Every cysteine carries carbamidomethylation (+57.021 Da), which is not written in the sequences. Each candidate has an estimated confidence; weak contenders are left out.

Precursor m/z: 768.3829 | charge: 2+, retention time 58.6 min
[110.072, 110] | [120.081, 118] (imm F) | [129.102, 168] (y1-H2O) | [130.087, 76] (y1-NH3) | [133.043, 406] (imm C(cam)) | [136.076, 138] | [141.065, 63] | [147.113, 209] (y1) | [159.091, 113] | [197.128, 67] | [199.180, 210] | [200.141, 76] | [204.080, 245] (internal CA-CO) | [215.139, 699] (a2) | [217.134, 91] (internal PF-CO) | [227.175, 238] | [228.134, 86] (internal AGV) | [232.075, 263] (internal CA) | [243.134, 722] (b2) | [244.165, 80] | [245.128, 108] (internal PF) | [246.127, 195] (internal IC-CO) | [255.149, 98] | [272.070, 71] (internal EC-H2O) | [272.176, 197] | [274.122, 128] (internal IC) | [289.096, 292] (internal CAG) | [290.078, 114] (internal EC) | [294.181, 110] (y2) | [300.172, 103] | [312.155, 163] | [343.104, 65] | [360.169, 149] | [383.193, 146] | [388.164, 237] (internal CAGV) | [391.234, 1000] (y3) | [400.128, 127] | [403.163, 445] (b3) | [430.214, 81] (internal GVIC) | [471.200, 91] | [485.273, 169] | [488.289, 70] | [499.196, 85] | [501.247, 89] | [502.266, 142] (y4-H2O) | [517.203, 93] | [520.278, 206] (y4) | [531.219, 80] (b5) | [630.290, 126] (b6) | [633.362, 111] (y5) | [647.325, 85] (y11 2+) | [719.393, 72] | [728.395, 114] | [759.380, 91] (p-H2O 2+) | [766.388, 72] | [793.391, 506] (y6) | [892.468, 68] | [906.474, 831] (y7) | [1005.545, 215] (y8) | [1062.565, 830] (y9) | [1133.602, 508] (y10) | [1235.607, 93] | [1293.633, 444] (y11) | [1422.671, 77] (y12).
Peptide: IECAGVICLEPFK - 99%
Modified residues: only the fixed ones
Elemental formula: C68H110N16O20S2
Precursor mass error: -0.7 ppm
Bond coverage: 12 of 12
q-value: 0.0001
Order not shown by the fragments: none

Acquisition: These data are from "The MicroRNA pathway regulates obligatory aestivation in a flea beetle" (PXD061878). The material is from Psylliodes chrysocephalus. Conditions of this sample: material: whole body, adult females (pool of 4). Cleavage enzyme: trypsin. The measurements used Q Exactive as the mass spectrometer and HCD for fragmentation.